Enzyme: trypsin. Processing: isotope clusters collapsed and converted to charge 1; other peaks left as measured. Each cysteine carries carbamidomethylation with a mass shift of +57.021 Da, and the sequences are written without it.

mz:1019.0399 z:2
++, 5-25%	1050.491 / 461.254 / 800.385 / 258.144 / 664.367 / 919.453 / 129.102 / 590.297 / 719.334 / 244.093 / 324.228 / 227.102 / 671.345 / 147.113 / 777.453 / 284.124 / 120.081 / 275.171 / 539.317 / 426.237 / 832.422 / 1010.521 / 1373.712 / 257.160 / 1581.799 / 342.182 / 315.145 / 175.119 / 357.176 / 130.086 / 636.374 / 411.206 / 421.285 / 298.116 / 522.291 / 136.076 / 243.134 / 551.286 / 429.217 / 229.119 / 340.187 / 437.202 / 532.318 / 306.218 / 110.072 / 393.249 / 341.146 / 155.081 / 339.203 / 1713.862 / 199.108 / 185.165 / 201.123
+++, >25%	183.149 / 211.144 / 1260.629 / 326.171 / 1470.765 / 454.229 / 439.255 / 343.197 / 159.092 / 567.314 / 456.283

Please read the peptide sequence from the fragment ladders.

A precursor at m/z 1019.0399 with charge 2+ means a neutral mass of 2036.065 Da.

y-ion ladder, read starting at the C-terminus, from H2O plus a proton (19.018):
y1 147.113: +128.095 = K
y2 275.171: +128.058 = Q
y3 461.254: +186.083 = W
y4 590.297: +129.043 = E
y5 719.334: +129.037 = E
y6 832.422: +113.088 = L/I
y7 919.453: +87.031 = S
y8 1050.491: +131.038 = M
y10 1260.629: +210.138 = maybe L/I + P; order not shown
y11 1373.712: +113.083 = L/I
y12 1470.765: +97.053 = P
y14 1713.862: +243.097 = maybe D + Q, or E + N, or G + W; order not shown
From the end of the y ladder to the whole peptide (MH+): 323.21 = a gap (residues unknown)

b ions: N-terminus first, starting mass one proton (1.007):
b2 211.144: +210.137 = maybe L/I + P; order not shown
b3 324.228: +113.084 = L/I
b4 439.255: +115.027 = D
b5 567.314: +128.059 = Q
b6 664.367: +97.053 = P
b7 777.453: +113.086 = L/I

The steps fix {210.137}LDQPL{210.138}MSLEEWQK, where a mass stands for residues that they leave open. Each L may be isoleucine.

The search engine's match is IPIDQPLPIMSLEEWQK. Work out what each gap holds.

The gap of 210.137 is IP, calculated 210.137.
The gap of 210.138 is PI, calculated 210.137.
Its calculated mass is 2036.065 Da, and the precursor gives 2036.065.

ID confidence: secure, 99%
Fragment ions: [(129.10, "y1-H2O"), (130.09, "y1-NH3"), (147.11, "y1"), (159.09, "imm W"), (183.15, "a2"), (201.12, "internal SL"), (211.14, "b2"), (229.12, "internal ID"), (243.13, "internal LE"), (244.09, "internal DQ"), (257.16, "y2-H2O"), (258.14, "y2-NH3"), (275.17, "y2"), (306.22, "b3-H2O"), (315.15, "internal WQ"), (324.23, "b3"), (326.17, "internal PID"), (339.20, "internal QPL"), (341.15, "internal DQP"), (342.18, "internal PIM"), (357.18, "internal IDQ"), (429.22, "internal PIMS"), (439.26, "b4"), (454.23, "internal PIDQ"), (461.25, "y3"), (539.32, "a5"), (551.29, "internal PIDQP"), (567.31, "b5"), (590.30, "y4"), (636.37, "a6"), (664.37, "b6"), (671.35, "internal PIMSLE"), (719.33, "y5"), (777.45, "b7"), (832.42, "y6"), (919.45, "y7"), (1010.52, "prec-NH3++"), (1050.49, "y8"), (1260.63, "y10"), (1373.71, "y11"), (1470.77, "y12"), (1581.80, "y13-NH3"), (1713.86, "y14")]